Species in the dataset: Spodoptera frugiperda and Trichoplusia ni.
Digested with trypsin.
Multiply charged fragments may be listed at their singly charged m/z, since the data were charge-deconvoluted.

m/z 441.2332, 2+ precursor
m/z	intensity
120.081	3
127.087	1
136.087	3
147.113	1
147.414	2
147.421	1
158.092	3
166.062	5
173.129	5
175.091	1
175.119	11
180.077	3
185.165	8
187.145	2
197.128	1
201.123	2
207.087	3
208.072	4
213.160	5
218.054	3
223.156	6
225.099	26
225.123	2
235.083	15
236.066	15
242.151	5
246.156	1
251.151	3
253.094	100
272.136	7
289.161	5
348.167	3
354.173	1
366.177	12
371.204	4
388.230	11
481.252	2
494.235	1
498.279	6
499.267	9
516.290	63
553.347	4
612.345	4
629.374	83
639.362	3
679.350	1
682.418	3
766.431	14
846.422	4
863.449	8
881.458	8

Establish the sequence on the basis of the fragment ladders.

Charge 2+ and m/z 441.2332 put the neutral mass of the precursor at 880.452 Da.

y ions: C-terminus first, starting mass water plus a proton (19.018):
y1 175.119: +156.101 = R
y2 289.161: +114.042 = N
y3 388.230: +99.069 = V
y4 516.290: +128.060 = Q
y5 629.374: +113.084 = L/I
y6 766.431: +137.057 = H
MH+ minus the last y ion: 115.03 = D

b ladder, starting at 1.007 for a proton, read from the N-terminus:
b2 253.094: +252.087 = a gap consistent with D + H
b3 366.177: +113.083 = L/I
b4 494.235: +128.058 = Q
Spacing between the final b ion and MH+ minus water: 369.21 = an unread stretch

Result: DHIQVNR, 880.452 Da (calculated). The steps do not tell L from I, so the letters chosen there are not shown by the ladders.

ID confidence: 0.99
Peak annotations: 253.094 b2 | 629.374 y5 | 516.290 y4 | 225.099 a2 | 235.083 b2-H2O | 766.431 y6 | 366.177 b3 | 388.230 y3 | 175.119 y1 | 499.267 y4-NH3 | 881.458 prec | 272.136 y2-NH3 | 223.156 int HI-CO | 498.279 y4-H2O | 242.151 int IQ | 289.161 y2 | 371.204 y3-NH3 | 612.345 y5-NH3 | 158.092 y1-NH3 | 251.151 int HI | 348.167 b3-H2O | 494.235 b4 | 354.173 b6++